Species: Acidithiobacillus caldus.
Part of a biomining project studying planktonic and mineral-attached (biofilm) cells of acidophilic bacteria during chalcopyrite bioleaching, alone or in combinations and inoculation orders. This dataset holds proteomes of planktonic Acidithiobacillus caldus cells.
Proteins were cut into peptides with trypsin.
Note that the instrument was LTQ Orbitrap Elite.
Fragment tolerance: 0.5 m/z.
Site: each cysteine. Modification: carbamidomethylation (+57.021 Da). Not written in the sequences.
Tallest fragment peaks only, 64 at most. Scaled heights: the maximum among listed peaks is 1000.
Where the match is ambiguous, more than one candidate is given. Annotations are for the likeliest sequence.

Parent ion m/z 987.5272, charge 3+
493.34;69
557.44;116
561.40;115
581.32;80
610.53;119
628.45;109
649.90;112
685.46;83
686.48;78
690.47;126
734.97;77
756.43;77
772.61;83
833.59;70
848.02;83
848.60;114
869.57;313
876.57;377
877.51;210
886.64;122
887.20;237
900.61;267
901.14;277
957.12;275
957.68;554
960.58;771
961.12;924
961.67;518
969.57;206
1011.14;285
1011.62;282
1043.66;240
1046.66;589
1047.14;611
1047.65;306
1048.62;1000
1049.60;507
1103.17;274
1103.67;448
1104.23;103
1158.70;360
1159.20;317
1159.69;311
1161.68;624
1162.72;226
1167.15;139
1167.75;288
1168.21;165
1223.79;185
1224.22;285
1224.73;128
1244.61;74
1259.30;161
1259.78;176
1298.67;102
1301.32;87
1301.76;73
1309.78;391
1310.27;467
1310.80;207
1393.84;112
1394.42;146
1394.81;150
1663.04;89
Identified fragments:
561.40 y5
690.47 y6
876.57 y8
1048.62 y10
1161.68 y11
581.32 y11^2+
1298.67 y12
649.90 y12^2+
685.46 y13^2+
734.97 y14^2+
848.02 y16^2+
960.58 y18^2+
1011.14 y19^2+
1046.66 y20^2+
1103.17 y21^2+
1167.15 y22^2+
1223.79 y23^2+
1259.30 y24^2+
1309.78 y25^2+
1394.81 y27^2+
628.45 b7
756.43 b8
869.57 b9
1663.04 b17
900.61 b18^2+
957.12 b19^2+
1244.61 b25^2+
1393.84 b28^2+
610.53 b7-18
772.61 y7-17 or y22-18^3+
877.51 y8 13C
1049.60 y10 13C
1162.72 y11 13C
Match: ATAVTALQLATPKPEVAHLGDSVESLADR (very high)
Modified residues: none
Molecular formula: C128H214N36O44
Theoretical neutral mass: 2959.5615 Da
Bonds covered: 20 of 28
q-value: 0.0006
Stretches of unproven order: A1-T2, A3-V4, P12-K13, P14-E15, G20-D21, S22-V23, L26-D28